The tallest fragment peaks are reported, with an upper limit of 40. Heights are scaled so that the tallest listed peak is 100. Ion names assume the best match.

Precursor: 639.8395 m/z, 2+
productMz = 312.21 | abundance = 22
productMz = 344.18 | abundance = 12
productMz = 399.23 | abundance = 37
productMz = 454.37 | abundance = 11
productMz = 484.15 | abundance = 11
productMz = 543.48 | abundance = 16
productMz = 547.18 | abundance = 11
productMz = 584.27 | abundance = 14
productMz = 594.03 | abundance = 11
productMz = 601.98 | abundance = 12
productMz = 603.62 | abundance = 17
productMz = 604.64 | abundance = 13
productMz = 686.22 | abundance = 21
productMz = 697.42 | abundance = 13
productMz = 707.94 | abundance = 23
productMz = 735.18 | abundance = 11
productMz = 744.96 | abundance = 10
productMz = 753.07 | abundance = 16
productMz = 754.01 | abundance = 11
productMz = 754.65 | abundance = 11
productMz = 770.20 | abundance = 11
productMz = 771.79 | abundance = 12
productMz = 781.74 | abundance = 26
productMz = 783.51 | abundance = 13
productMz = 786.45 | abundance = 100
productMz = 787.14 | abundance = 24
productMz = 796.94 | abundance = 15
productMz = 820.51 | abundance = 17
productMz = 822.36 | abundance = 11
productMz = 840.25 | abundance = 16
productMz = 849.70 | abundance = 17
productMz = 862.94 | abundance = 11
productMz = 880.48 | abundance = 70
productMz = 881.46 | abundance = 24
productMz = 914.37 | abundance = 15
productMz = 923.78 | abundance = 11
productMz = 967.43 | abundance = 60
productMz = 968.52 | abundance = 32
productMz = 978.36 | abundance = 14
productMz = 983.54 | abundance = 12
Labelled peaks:
783.51 y7+
880.48 y8+ +P
967.43 y9+ +S
312.21 b3+ +[+27.9949]-AVI
399.23 b4+ +S
914.37 b9+
881.46 y8+ iso1
968.52 y9+ iso1
Peptide: [+27.9949]-AVISPGFDVFAK (0.40)

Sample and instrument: Species of origin: Homo sapiens. Sample details: material: blood plasma, immunodepleted of 14 abundant proteins. The sample was digested using trypsin. Instrument and fragmentation method: LTQ Orbitrap Elite, CID. Low-resolution MS/MS; allow 0.5 m/z on fragment masses.